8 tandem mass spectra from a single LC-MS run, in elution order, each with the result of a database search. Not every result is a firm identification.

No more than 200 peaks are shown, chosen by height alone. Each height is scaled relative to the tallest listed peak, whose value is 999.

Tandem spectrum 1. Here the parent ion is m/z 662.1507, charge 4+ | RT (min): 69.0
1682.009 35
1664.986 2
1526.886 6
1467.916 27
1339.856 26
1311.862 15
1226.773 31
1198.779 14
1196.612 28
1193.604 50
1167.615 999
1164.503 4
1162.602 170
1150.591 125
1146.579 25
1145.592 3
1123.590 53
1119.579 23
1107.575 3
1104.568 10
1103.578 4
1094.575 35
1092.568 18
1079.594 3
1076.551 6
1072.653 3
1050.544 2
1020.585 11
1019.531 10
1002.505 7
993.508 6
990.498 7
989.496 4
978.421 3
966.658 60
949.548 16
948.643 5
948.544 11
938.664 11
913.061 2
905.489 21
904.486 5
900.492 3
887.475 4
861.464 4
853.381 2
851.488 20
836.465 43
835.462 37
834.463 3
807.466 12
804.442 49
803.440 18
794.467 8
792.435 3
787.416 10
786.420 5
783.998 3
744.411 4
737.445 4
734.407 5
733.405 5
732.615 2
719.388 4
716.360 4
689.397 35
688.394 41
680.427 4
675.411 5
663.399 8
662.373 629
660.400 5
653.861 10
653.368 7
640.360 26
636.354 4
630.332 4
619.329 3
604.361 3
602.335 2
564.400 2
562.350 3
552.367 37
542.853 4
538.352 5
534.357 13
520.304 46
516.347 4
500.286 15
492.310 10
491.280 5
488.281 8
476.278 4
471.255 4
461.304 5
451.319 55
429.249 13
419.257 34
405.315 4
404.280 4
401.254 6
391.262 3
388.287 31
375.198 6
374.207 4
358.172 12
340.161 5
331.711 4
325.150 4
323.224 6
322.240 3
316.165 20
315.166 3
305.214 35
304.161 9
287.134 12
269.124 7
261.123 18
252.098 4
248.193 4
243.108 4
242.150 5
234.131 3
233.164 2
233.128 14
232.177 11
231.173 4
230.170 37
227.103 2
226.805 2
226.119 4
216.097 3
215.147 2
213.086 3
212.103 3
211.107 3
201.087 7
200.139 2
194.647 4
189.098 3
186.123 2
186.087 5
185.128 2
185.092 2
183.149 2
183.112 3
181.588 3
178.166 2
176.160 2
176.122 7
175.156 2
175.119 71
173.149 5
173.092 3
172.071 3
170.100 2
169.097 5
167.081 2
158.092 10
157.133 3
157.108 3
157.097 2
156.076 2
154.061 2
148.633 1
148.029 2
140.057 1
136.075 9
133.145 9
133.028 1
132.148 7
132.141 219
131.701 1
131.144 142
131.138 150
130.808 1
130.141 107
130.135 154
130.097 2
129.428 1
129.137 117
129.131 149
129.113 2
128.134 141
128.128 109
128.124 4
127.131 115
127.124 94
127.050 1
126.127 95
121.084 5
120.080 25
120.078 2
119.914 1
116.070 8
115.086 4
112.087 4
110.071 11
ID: K[TMTpro]TK[TMTpro]PYIQVDIGGGQTK[TMTpro]
Est. probability: 80%
Other contenders: [TMTpro]-KTK[TMTpro]PYIQVDIGGGQTK[TMTpro] (10%)
The site of the modification is ambiguous.
Protein match: Endoplasmic reticulum chaperone BiP (Hspa5, P20029)
Location: 124-139
Matched peaks (first sequence): reporter 132.141, reporter 130.135, reporter 131.138, reporter 129.131, reporter 131.144, reporter 128.134, reporter 129.137, reporter 127.131, reporter 128.128, reporter 130.141, reporter 126.127, reporter 127.124, b3 966.658, y1 451.319, y2 552.367, intact tag 305.214, b9 1682.009, b5 1226.773, b7 1467.916, b6 1339.856, y6 851.488, a6 1311.862, a5 1198.779, b2 534.357, a3 938.664, y10^2 653.861, reporter 133.145, imm. Y 136.075, y5 794.467, reporter 132.148, b3-H2O 948.643, reporter 128.124, y3 680.427, b2-H2O 516.347, y4 737.445, y3-H2O^2 331.711, a1 405.315, y6-NH3 834.463, b8^2 783.998, y8 1079.594, b9-NH3 1664.986

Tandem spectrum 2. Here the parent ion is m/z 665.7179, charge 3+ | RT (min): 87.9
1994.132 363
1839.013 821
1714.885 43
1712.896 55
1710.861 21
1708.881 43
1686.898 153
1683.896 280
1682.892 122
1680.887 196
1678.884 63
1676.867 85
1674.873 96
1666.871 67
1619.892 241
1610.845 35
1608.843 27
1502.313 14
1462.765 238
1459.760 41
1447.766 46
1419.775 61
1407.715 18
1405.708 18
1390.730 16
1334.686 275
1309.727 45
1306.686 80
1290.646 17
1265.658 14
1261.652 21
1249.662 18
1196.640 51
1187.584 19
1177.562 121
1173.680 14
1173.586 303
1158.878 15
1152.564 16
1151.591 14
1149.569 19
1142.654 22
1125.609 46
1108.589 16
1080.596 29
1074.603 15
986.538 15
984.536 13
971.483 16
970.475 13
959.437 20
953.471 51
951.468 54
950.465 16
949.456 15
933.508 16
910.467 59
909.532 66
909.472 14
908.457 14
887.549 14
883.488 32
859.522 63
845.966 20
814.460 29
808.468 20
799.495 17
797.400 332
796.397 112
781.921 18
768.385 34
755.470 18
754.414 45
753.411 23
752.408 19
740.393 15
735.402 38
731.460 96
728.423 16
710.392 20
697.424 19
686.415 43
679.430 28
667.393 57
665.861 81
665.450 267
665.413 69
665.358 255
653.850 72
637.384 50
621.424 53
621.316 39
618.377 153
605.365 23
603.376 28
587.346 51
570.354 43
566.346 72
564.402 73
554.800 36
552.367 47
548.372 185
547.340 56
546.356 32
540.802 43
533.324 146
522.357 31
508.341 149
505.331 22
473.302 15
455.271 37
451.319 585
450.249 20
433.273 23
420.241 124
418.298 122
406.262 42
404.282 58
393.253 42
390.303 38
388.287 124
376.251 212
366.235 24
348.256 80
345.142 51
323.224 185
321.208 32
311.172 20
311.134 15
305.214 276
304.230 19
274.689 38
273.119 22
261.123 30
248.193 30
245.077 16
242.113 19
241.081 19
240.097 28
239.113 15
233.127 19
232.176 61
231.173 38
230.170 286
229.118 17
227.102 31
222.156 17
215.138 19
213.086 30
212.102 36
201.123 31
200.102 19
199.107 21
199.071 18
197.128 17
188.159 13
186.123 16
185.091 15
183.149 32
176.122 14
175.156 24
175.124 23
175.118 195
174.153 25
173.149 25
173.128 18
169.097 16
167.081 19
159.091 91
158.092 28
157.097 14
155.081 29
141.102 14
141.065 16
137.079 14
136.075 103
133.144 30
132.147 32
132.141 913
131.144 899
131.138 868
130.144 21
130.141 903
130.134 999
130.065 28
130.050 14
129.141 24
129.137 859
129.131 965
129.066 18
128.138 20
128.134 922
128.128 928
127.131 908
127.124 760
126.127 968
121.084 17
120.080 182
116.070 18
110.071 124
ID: [TMTpro]-APNVLASEPEIPK[TMTpro] with a sodium ion in place of a proton (+21.982 Da) (unlocalised)
Est. probability: 90%
Protein match: Adenylate kinase 2, mitochondrial (Ak2, Q9WTP6)
Location: 2-14
Matched peaks: reporter 130.134, reporter 126.127, reporter 129.131, reporter 128.128, reporter 128.134, reporter 132.141, reporter 127.131, reporter 130.141, reporter 131.144, reporter 131.138, reporter 129.137, reporter 127.124, y1 451.319, intact tag 305.214, b10 1334.686, y12 1619.892, b1 376.251, y2 548.372, a10 1306.686, a1 348.256, y5 909.532, a11 1419.775, y8 1196.640, b3 587.346, b11 1447.766, y7 1125.609, y9 1309.727, b4 686.415, y2^2 274.689, y5^2 455.271, reporter 132.147, reporter 133.144, reporter 129.141, y11-NH3^2 753.411, reporter 130.144, int(PNV) 311.172, reporter 128.138, b5 799.495, y7-NH3 1108.589, b2 473.302

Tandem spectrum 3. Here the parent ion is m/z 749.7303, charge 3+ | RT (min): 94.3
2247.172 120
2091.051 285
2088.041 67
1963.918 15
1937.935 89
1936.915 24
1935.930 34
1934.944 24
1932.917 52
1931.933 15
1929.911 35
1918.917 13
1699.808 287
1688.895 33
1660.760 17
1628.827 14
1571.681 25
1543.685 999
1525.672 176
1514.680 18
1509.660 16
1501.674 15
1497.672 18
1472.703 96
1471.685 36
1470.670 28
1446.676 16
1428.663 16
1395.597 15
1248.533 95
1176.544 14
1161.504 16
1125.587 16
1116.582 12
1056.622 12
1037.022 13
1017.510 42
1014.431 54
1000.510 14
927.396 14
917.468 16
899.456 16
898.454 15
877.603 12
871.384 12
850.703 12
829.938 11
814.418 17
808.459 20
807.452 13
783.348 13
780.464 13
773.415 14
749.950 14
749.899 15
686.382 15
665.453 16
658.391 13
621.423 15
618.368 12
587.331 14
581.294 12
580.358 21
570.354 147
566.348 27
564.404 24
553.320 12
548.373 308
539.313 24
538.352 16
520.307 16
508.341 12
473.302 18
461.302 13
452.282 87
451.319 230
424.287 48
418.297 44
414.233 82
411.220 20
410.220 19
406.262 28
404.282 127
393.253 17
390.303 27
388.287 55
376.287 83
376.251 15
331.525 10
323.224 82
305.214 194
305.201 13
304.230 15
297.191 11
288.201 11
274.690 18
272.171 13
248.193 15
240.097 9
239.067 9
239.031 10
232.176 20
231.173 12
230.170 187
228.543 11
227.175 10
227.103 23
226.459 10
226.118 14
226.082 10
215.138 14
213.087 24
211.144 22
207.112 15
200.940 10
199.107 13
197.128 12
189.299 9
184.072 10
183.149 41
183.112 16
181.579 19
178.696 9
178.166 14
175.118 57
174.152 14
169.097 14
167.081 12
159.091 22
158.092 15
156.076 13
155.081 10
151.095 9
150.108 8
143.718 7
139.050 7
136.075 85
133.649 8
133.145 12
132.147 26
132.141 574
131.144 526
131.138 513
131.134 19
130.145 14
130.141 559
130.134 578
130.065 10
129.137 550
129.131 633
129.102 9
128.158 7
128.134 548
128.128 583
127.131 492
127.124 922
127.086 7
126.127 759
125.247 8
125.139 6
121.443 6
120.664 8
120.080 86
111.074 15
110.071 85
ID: [TMTpro]-FSFSGSTLVSSSADPK[TMTpro] plus a sodium ion in place of a proton (+21.982 Da), site not determined
Est. probability: 90%
Protein match: Neutral alpha-glucosidase AB (Ganab, Q8BHN3)
Location: 865-880
Matched peaks: reporter 127.124, reporter 126.127, reporter 129.131, reporter 128.128, reporter 130.134, reporter 132.141, reporter 130.141, reporter 129.137, reporter 128.134, reporter 131.144, reporter 131.138, reporter 127.131, y2 548.373, b14 1699.808, y1 451.319, intact tag 305.214, p 2247.172, b1 452.282, imm. F 120.080, a1 424.287, y7 1017.510, reporter 132.147, b2 539.313, reporter 131.134, y2^2 274.690, b6-H2O 899.456, b6 917.468, b3 686.382, y15^2 898.454, b7-H2O 1000.510, b4 773.415, reporter 130.145, a3 658.391, reporter 133.145, y8 1116.582

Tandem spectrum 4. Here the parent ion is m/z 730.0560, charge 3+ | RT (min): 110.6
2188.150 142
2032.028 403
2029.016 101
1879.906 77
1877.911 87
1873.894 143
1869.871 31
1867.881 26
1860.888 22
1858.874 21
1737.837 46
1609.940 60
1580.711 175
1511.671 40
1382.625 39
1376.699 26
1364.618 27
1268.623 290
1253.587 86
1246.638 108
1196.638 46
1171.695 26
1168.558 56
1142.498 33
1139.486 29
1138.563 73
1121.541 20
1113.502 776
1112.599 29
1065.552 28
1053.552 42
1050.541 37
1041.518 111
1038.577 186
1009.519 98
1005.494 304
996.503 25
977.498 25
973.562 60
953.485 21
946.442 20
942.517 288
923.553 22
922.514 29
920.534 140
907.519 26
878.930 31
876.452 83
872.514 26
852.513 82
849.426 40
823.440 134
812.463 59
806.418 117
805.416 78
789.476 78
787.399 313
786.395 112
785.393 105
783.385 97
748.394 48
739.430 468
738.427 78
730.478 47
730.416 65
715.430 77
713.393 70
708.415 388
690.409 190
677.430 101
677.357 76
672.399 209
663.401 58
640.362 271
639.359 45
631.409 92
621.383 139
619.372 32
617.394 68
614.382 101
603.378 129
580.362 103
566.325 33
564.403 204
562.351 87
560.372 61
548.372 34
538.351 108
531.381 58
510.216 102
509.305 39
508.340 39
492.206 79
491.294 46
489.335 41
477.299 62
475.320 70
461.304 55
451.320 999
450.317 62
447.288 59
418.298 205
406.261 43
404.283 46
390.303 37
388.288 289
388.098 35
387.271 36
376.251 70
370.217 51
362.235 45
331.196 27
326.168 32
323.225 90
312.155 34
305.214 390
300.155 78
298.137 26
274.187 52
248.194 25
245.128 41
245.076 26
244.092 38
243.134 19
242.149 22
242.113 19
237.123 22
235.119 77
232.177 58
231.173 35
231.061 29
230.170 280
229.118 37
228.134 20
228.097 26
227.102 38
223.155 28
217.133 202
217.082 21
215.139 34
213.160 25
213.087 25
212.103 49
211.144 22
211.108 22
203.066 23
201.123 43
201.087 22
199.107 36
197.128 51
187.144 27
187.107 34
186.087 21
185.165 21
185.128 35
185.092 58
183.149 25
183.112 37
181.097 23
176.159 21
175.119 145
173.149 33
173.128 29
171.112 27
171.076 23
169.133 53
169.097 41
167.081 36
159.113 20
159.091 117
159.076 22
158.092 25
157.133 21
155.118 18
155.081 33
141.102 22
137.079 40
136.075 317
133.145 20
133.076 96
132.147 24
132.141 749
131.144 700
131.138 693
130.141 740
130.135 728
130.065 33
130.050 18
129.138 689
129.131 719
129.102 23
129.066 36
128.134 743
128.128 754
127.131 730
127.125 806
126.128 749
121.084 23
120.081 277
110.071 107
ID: [TMTpro]-GFGFVTFADPASVDK[TMTpro] with a sodium ion in place of a proton (+21.982 Da); the site is not settled
Est. probability: 35%
Matched peaks: y1 451.320, reporter 127.125, reporter 128.128, reporter 132.141, reporter 126.128, reporter 128.134, reporter 130.141, reporter 127.131, reporter 130.135, reporter 129.131, reporter 131.144, reporter 131.138, reporter 129.138, intact tag 305.214, b9 1268.623, imm. F 120.081, p 2188.150, y6 920.534, b4 713.393, b5 812.463, b2-H2O 491.294, b14 1737.837, b1 362.235, b2 509.305, b3 566.325, y10 1376.699, reporter 132.147, imm. F 13C 121.084, reporter 133.145

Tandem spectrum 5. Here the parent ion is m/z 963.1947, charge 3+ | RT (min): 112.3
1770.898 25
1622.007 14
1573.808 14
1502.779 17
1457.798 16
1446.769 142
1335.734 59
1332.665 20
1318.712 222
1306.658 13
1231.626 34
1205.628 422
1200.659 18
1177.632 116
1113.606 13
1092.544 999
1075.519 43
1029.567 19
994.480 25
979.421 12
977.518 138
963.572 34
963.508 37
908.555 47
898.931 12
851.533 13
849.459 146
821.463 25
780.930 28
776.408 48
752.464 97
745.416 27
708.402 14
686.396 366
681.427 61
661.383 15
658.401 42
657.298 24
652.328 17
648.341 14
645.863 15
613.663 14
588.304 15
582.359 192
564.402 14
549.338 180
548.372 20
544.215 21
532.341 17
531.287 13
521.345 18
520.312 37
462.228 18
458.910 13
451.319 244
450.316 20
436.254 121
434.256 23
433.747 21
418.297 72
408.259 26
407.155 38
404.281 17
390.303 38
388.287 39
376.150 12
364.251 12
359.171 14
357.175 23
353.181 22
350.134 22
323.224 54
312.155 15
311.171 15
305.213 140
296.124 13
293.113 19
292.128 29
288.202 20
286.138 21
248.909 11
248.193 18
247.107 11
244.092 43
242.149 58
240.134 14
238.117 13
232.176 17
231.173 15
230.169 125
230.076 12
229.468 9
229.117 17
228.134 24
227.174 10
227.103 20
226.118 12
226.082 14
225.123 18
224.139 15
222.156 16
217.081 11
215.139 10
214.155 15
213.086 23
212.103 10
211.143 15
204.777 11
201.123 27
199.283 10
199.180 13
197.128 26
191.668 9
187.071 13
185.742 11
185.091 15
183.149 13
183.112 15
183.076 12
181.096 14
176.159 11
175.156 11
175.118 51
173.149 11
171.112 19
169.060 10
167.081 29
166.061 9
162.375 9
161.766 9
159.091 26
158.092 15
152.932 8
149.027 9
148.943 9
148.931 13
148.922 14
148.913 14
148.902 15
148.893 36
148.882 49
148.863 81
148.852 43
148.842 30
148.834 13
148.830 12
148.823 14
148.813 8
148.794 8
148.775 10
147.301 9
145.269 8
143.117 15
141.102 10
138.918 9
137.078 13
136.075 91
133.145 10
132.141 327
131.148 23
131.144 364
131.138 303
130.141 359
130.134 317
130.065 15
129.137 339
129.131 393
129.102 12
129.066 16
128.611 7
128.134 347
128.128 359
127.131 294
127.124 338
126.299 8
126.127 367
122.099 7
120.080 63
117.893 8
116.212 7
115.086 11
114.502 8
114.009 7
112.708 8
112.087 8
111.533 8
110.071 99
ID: [TMTpro]-MLHYQDLLQLQYEGVAVMK[TMTpro]
Est. probability: 99%
Chemical formula: C119[13C]14H213N27[15N]4O35S2
Share of listed intensity explained: 78%
Protein match: Ras GTPase-activating-like protein IQGAP1 (Iqgap1, Q9JKF1)
Location: 1616-1634
Residues the ladder does not order: L10-Q11, Y12-E13
Matched peaks: b6 1092.544, b7 1205.628, reporter 129.131, reporter 126.127, b3 686.396, reporter 131.144, reporter 130.141, reporter 128.128, reporter 128.134, reporter 129.137, reporter 127.124, reporter 132.141, reporter 130.134, reporter 131.138, reporter 127.131, y1 451.319, b8 1318.712, y2 582.359, b2 549.338, b4 849.459, b9 1446.769, intact tag 305.213, b5 977.518, b1 436.254, a7 1177.632, imm. H 110.071, y4 752.464, imm. Y 136.075, y3 681.427, int(LQ) 242.149, y6 908.555, b6-NH3 1075.519, int(QD) 244.092, a3 658.401, int(YQD) 407.155, int(YQ) 292.128, int(DL-CO) 201.123, a1 408.259, a4 821.463, int(GVA) 228.134, reporter 131.148, int(QDL) 357.175, int(YEG) 350.134, int(HYQD) 544.215, int(EGV) 286.138, int(YE) 293.113, int(VA) 171.112, a2 521.345, y8 1200.659, int(DL) 229.117, int(VA-CO) 143.117, int(LQ-CO) 214.155, int(LL-CO) 199.180, y5 851.533, imm. Y 13C 137.078, int(EG) 187.071, int(LL) 227.174, reporter 133.145, int(EG-H2O) 169.060

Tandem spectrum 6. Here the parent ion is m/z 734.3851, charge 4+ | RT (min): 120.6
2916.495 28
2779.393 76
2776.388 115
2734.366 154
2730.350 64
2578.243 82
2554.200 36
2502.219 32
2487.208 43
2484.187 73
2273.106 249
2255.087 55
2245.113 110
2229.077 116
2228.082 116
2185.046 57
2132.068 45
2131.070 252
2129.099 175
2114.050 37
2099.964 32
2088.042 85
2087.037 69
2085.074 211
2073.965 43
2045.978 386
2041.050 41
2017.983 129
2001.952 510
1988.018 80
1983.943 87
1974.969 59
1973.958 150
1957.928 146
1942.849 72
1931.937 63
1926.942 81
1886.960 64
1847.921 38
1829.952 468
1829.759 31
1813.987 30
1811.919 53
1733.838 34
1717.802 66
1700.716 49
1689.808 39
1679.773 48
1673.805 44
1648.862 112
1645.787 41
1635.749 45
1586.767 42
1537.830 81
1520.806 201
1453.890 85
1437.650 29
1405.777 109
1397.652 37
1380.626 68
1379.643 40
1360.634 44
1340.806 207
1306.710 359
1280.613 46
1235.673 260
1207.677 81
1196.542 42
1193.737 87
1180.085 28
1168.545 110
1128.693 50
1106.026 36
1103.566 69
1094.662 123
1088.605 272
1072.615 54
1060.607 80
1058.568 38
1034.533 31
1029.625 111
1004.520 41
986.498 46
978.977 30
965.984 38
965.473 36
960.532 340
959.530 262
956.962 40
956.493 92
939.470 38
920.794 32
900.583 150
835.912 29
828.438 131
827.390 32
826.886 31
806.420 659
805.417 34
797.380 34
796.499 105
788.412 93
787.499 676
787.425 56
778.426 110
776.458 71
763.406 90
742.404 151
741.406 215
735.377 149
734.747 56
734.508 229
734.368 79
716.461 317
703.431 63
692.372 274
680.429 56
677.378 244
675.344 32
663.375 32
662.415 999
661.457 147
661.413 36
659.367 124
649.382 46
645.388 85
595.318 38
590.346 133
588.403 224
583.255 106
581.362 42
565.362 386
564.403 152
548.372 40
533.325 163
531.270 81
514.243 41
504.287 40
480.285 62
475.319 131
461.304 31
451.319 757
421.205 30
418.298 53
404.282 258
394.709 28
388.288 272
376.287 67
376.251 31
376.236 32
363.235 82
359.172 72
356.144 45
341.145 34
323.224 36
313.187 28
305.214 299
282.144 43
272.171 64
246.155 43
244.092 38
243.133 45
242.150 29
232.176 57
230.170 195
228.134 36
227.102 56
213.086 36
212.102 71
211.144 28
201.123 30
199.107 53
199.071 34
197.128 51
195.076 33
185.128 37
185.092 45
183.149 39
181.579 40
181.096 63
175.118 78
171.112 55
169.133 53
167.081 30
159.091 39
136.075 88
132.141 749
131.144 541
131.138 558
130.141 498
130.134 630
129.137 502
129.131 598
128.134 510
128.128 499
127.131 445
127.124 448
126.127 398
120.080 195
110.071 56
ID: none found

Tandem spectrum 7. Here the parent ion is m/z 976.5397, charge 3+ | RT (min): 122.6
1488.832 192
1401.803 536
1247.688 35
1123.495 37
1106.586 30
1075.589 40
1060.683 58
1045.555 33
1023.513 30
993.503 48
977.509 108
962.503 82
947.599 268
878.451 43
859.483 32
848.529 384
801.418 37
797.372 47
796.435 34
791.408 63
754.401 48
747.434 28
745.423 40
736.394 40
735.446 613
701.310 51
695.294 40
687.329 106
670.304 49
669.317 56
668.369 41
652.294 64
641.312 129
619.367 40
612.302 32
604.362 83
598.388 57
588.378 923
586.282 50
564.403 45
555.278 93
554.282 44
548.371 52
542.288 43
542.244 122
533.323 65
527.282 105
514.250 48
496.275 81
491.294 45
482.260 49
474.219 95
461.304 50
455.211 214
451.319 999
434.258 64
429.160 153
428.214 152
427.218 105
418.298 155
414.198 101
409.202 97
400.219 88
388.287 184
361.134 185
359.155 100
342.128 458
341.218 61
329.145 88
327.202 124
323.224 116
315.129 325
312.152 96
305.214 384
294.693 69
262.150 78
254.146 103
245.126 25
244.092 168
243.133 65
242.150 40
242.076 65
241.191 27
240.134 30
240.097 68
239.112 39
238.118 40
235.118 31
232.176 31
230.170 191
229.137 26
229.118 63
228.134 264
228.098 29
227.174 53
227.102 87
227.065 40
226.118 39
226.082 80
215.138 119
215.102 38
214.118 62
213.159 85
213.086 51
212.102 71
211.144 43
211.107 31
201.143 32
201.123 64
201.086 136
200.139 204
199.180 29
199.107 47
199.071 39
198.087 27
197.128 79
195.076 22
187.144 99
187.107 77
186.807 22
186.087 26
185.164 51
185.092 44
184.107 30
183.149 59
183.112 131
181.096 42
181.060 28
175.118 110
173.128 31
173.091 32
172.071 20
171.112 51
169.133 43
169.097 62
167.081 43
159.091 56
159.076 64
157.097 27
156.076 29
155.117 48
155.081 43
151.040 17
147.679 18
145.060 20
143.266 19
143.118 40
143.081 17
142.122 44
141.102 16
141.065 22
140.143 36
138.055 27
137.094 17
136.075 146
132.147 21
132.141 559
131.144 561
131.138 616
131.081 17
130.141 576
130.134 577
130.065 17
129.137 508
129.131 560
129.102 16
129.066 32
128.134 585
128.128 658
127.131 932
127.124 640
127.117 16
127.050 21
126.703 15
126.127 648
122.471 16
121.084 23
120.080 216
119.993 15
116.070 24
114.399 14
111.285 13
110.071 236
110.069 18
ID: LTGSDVNLVAENLLSPEDIVLFHK[TMTpro]
Est. probability: 90%
Chemical formula: C126[13C]7H216N30[15N]2O41
Share of listed intensity explained: 77%
Protein match: Low-density lipoprotein receptor (Ldlr, P35951)
Location: 634-657
Residues the ladder does not order: L1-T2, G3-D5, V6-N7, L8-L14, P16-D18
Matched peaks: y1 451.319, reporter 127.131, y2 588.378, reporter 128.128, reporter 126.127, reporter 127.124, reporter 131.138, y3 735.446, reporter 128.134, reporter 130.134, reporter 130.141, reporter 131.144, reporter 129.131, reporter 132.141, y9 1401.803, reporter 129.137, int(PED) 342.128, intact tag 305.214, y4 848.529, int(AEN) 315.129, y5 947.599, int(NL) 228.134, imm. H 110.071, imm. F 120.080, int(PEDI) 455.211, int(NL-CO) 200.139, y10 1488.832, int(TGSD) 361.134, int(EN) 244.092, int(SPED) 429.160, int(AENL) 428.214, int(AE) 201.086, int(LS-H2O) 183.112, int(VNL) 327.202, b2 215.138, b7 687.329, int(LSPE) 427.218, b3-H2O 254.146, int(VAEN) 414.198, int(GSDV) 359.155, a2 187.144, b5 474.219, b6-H2O 555.278, int(DVN) 329.145, int(PE) 227.102, int(LV) 213.159, int(EN-H2O) 226.082, b2-H2O 197.128, int(DV-CO) 187.107, y2^2 294.693, int(TG) 159.076, int(LS) 201.123, int(DI) 229.118, int(VN) 214.118, int(NLL) 341.218, y6 1060.683, b7-H2O 669.317, int(LL) 227.174, int(VA) 171.112, int(LV-CO) 185.164, b7-NH3 670.304, int(PE-CO) 199.107, int(SP) 185.092, int(PEDIV) 554.282, int(SP-H2O) 167.081, int(VA-CO) 143.118, int(DV) 215.102, int(NL-CO) 13C 201.143, int(AE-CO) 173.091, int(LS-CO) 173.128, int(LL-CO) 199.180, int(SP-CO) 157.097, int(NL) 13C 229.137, imm. F 13C 121.084, int(TG-H2O) 141.065, int(GS-H2O) 127.050, reporter 132.147, int(GS) 145.060, int(TG-CO) 131.081

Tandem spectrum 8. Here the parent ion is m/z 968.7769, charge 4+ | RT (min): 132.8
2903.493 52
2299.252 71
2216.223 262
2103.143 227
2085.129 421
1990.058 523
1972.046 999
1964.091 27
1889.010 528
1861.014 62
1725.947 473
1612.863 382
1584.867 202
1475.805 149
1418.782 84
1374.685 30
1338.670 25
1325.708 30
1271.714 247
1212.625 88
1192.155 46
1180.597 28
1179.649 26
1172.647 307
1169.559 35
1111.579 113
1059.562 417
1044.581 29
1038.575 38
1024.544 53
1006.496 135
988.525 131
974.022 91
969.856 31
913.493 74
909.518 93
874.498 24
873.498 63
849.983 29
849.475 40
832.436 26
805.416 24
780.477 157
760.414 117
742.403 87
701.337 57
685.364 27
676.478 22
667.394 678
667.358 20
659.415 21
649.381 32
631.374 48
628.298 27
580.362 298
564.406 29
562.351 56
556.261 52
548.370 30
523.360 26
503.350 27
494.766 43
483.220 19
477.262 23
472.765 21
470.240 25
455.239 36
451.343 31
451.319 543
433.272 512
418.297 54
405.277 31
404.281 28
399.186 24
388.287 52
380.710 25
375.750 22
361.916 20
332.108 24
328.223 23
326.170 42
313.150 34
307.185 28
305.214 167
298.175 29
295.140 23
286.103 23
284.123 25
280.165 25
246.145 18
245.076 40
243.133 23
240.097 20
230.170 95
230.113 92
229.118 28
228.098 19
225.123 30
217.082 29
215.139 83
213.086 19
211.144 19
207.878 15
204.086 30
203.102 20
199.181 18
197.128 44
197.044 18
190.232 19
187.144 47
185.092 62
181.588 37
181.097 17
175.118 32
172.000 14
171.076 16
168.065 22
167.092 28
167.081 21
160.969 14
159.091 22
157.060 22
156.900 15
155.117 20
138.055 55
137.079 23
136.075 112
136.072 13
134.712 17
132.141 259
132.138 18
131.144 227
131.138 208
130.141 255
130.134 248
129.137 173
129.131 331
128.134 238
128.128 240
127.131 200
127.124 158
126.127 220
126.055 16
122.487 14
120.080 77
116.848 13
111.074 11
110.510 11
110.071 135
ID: [TMTpro]-QPTELDALVFGHLYTILTTQLTSDELSEK[TMTpro] at M+1
Est. probability: 98%
Chemical formula: C162[13C]14H282N36[15N]4O56
Share of listed intensity explained: 84%
Protein match: Metaxin-2 (Mtx2, O88441)
Location: 207-235
Residues the ladder does not order: P2-T3, T18-Q20
Matched peaks: b15-H2O 1972.046, y3 667.394, y1 451.319, b14 1889.010, b15 1990.058, b1 433.272, b13 1725.947, b16-H2O 2085.129, b7 1059.562, b12 1612.863, reporter 129.131, b8 1172.647, y2 580.362, b17 2216.223, reporter 132.141, reporter 130.141, reporter 130.134, b9 1271.714, reporter 128.128, reporter 128.134, b16 2103.143, reporter 131.144, reporter 126.127, reporter 131.138, a12 1584.867, reporter 127.131, reporter 129.137, intact tag 305.214, reporter 127.124, y4 780.477, b11 1475.805, imm. H 110.071, b6 988.525, b4 760.414, y7 1111.579, imm. Y 136.075, y5 909.518, int(TQ) 230.113, y8 1212.625, b4-H2O 742.403, b10 1418.782, int(TI) 215.139, imm. F 120.080, b18-H2O 2299.252, b5 873.498, a14 1861.014, int(TT-H2O) 185.092, y2-H2O 562.351, y6 1024.544, int(PTELD) 556.261, b3 631.374, int(TI-CO) 187.144, int(TI-H2O) 197.128, int(DE) 245.076, int(FGHL) 455.239, y3-H2O 649.381, a1 405.277, y9 1325.708, int(EL-H2O) 225.123, int(SE) 217.082, int(LD) 229.118, int(SDE) 332.108, b5 13C 874.498, int(EL) 243.133, imm. Y 13C 137.079, int(TIL) 328.223, int(TT) 203.102, reporter 132.138, imm. H 13C 111.074

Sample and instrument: Biological source: Mus musculus. Experimental condition: material: chondrocytes; extract: total protein (unenriched); fraction: 03. Digestion: trypsin. Instrument used: Orbitrap Fusion Lumos.